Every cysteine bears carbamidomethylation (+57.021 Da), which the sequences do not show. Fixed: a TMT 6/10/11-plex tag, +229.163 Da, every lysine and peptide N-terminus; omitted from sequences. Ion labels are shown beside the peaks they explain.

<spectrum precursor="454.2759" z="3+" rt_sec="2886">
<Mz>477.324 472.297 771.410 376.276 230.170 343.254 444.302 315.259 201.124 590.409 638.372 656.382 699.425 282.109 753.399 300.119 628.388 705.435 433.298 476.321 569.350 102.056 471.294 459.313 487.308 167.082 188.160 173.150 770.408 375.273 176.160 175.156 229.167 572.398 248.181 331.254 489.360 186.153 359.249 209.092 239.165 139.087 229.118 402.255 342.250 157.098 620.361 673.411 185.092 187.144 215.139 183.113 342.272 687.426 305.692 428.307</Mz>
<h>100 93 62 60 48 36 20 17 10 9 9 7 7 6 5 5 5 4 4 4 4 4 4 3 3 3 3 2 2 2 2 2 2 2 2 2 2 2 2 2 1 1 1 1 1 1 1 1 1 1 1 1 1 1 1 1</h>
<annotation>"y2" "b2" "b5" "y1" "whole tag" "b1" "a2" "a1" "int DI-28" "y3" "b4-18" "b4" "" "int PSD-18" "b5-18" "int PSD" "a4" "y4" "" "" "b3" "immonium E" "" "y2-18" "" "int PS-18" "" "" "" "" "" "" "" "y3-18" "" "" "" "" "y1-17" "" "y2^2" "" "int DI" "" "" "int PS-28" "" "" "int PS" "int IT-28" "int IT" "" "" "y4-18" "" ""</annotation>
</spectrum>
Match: LEPSDITK
Reliability: confident
PTMs: only the fixed ones
Elemental formula: C55[13C]8H107N11[15N]2O19
Theoretical neutral mass: 1359.8015 Da
Error: +3.2 ppm
Share of listed intensity explained: 90%
Cleavages seen: 7 of 7
Source protein: Titin (Ttn, A2ASS6)
Residues: 15678-15685
Species: Mus musculus
Precursor neutral mass: 1359.806 Da

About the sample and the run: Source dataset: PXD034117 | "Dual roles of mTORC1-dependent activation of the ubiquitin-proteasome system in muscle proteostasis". Sample organism: Mus musculus. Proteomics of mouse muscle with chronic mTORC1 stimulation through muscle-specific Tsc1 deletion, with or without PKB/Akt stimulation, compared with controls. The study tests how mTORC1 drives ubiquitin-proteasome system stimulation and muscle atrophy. Sample conditions: material: skeletal muscle. enzyme=trypsin. Note that the instrument was Q Exactive HF.